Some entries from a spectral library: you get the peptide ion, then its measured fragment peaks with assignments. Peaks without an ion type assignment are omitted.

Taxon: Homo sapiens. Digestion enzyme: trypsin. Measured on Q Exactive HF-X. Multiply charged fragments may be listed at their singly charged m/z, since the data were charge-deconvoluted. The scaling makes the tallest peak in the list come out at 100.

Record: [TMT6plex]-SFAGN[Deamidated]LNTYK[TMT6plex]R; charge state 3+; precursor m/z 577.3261
BEGIN PEAKS
112.087: 7% imm(R-NH3)
120.081: 27% imm(F)
136.076: 27% imm(Y)
158.093: 6% y1-NH3
175.119: 33% y1
230.171: 100% tag ion
289.208: 5% a1
317.203: 11% b1
436.278: 4% a2
464.272: 11% b2
515.351: 8% y2-NH3
535.309: 10% b3
592.330: 9% b4
678.416: 5% y3-NH3
707.357: 39% b5
1023.616: 58% y6
1195.664: 6% y8
END PEAKS
Match probability: 0.99